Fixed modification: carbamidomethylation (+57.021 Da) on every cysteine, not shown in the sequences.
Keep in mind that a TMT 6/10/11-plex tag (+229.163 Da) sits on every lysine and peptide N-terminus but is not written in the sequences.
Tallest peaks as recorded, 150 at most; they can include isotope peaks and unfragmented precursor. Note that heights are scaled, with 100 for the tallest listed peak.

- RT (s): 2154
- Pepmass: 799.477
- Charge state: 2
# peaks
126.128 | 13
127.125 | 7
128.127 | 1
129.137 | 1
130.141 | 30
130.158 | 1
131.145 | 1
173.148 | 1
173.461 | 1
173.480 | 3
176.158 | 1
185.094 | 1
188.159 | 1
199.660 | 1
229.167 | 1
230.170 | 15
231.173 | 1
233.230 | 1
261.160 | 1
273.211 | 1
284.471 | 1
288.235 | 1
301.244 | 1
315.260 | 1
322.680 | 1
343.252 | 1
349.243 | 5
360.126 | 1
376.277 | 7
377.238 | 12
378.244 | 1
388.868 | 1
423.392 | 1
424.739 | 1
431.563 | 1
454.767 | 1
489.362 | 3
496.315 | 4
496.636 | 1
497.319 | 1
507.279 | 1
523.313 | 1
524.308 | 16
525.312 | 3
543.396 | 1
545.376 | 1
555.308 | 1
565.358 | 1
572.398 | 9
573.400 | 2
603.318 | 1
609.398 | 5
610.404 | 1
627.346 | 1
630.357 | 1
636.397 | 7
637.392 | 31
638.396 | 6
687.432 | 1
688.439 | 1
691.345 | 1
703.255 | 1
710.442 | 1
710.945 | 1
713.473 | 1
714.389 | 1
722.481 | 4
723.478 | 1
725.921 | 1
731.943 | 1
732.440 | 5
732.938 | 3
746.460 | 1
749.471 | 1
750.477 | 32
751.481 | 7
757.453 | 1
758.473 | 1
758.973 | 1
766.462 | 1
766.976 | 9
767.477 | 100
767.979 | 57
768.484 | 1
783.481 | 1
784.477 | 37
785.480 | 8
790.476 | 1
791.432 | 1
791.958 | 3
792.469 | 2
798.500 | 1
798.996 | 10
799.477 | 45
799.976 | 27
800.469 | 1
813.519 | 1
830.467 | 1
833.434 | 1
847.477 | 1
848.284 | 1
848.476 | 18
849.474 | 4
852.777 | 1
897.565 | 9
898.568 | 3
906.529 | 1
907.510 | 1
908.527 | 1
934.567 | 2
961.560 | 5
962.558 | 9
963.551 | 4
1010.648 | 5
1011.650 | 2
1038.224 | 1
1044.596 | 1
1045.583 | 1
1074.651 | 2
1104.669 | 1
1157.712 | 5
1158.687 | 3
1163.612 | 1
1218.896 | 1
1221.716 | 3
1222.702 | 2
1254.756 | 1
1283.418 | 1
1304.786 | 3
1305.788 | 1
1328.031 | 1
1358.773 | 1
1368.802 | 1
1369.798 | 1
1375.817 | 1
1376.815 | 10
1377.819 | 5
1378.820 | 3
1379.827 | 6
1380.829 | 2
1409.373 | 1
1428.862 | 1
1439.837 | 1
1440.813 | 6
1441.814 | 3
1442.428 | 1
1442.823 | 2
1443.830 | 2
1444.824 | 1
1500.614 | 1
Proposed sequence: FFIIPDM[Oxidation]LK
Estimated probability: 99%
Modifications: oxidation on M7
Formula: C72[13C]8H126N12[15N]2O17S
Theoretical neutral mass: 1596.9355 Da
Protein's organism: Chlamydomonas reinhardtii
Residues the ladder does not order: P5-D6
Fragment annotation: [(767.477, "p-64(2+)"), (767.979, "p-64(2+) 13C"), (799.477, "p(2+)"), (784.477, "y5-64"), (750.477, "b4"), (637.392, "b3"), (130.141, "reporter"), (799.976, "p(2+) 13C"), (848.476, "y5"), (524.308, "b2"), (230.170, "whole tag"), (126.128, "reporter"), (377.238, "b1"), (572.398, "y3-64"), (897.565, "y6-64"), (962.558, "b6"), (785.480, "y5-64 13C"), (751.481, "b4 13C"), (127.125, "reporter"), (376.277, "y1"), (636.397, "y3"), (638.396, "b3 13C"), (1157.712, "y8-64"), (609.398, "a3"), (349.243, "a1"), (1010.648, "y7-64"), (961.560, "y6"), (849.474, "y5 13C"), (722.481, "a4"), (496.315, "a2"), (1221.716, "y8"), (898.568, "y6-64 13C"), (525.312, "b2 13C"), (489.362, "y2"), (1074.651, "y7"), (934.567, "a6"), (1011.650, "y7-64 13C"), (573.400, "y3-64 13C"), (129.137, "reporter"), (768.484, "p-64(2+) 13C2"), (378.244, "b1 13C"), (610.404, "a3 13C"), (231.173, "whole tag 13C"), (128.127, "reporter"), (790.476, "p-18(2+)"), (830.467, "y5-18"), (723.478, "a4 13C"), (360.126, "internal PDM[Oxidation]"), (424.739, "y5(2+)"), (131.145, "reporter"), (497.319, "a2 13C")]

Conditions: The specimen is from Chlamydomonas reinhardtii. Experimental condition: material: extracellular vesicles from culture medium. Proteins were subjected to digestion with trypsin. Acquisition details: instrument Orbitrap Fusion, fragmentation HCD.